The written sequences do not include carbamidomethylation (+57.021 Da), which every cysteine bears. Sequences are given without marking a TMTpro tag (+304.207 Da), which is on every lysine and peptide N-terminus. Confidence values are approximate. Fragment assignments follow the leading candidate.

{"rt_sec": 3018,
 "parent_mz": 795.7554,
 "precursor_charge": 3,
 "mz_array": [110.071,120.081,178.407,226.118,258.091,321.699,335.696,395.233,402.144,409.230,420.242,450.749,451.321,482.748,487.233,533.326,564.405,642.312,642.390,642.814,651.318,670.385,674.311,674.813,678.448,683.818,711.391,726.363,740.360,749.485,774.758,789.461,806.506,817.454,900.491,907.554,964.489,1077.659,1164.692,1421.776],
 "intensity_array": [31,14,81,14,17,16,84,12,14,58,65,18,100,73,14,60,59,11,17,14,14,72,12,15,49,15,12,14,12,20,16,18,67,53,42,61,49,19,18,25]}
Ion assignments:
mz,ion
451.321,y1
564.405,y2
678.448,y3
749.485,y4
806.506,y5
907.554,y6
1077.659,y8
1164.692,y9
1421.776,y11
711.391,y11 2+
420.242,b1
533.326,b2
670.385,b3
335.696,b3 2+
817.454,b4
409.230,b4 2+
964.489,b5
482.748,b5 2+
900.491,b5-CH4SO
674.311,b9-H2O 2+
642.390,a3
789.461,a4
258.091,internal PC
402.144,internal PCSG
110.071,immonium H
120.081,immonium F
674.813,b9-H2O 2+ M+1
Likeliest peptide: DIHFM[Oxidation]PCSGLTGANLK
Estimated probability: 60%
Runners-up: DIHFM[Oxidation]PCSGLTGANIK, probability 40%

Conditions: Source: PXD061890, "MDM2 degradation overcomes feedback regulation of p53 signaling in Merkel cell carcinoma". The material is from Homo sapiens. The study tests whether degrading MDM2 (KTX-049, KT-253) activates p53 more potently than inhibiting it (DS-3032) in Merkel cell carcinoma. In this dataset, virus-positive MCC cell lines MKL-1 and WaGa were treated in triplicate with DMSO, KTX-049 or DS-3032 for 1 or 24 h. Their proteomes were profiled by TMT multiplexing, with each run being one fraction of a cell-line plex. Proteins were proteolysed with trypsin. The peptide ions were fragmented by HCD; the mass spectrometer was Orbitrap Fusion Lumos.